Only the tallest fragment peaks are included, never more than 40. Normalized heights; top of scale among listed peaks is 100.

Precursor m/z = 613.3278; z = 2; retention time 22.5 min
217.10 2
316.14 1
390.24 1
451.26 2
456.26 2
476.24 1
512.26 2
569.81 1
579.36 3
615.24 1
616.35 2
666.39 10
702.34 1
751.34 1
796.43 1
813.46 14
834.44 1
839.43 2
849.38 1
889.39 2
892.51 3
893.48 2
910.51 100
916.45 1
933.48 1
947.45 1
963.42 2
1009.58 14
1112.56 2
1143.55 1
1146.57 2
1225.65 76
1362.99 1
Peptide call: SEVPFSKRYL - very strong
Modified residues: none; Mass error: -7.5 ppm; Share of listed intensity explained: 89%; Backbone bonds with an ion: 7 of 9; Protein: Large ribosomal subunit protein eL22 (RPL22, P35268); Location: 74-83; Species: Homo sapiens; Measured neutral mass: 1224.641 Da
Fragment assignments: {"910.51": "y7", "1225.65": "precursor", "813.46": "y6", "1009.58": "y8", "666.39": "y5", "579.36": "y4", "892.51": "y7-18", "451.26": "y3", "893.48": "y7-17", "616.35": "int PFSKR", "796.43": "y6-17", "316.14": "b3", "569.81": "y9^2"}

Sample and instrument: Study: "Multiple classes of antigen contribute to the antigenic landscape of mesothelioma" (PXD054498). Sample source (organism): Homo sapiens. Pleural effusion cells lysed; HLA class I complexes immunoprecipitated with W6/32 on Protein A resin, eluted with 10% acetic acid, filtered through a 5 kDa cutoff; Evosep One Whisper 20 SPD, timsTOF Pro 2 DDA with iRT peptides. These are peptides measured without any protease digest. For these measurements the instrument was Bruker Daltonics timsTOF series.